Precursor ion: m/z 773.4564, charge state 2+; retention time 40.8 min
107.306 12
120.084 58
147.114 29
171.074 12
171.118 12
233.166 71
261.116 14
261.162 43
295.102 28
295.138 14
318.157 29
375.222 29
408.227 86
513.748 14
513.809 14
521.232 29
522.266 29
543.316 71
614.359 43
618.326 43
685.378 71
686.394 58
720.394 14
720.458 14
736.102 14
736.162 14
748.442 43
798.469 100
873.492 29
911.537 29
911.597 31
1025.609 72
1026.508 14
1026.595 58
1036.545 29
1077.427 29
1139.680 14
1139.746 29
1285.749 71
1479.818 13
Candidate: IFFLNLLAAPEGIK
ID confidence: secure
Mods: none
Elemental formula: C76H120N16O18
Mass error: +1.0 ppm
Intensity explained: 56%
Observed mass: 1544.898 Da
Residues the ladder does not order: I1-F2, N5-L6, P10-I13
Marked peaks:
- imm(F), 120.084
- y1, 147.114
- a2, 233.166
- b2, 261.162
- b3, 408.227
- y5, 543.316
- y6, 614.359
- b5-NH3, 618.326
- y7, 685.378
- b6, 748.442
- y8, 798.469
- y10, 1025.609
- y12, 1285.749

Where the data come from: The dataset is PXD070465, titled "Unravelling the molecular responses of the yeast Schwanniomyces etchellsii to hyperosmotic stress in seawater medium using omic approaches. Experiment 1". The sample: organism: Schwanniomyces etchellsii; strain: CECT 11406; material: yeast cells. The protease used was trypsin. Acquisition instrument: TripleTOF 6600+.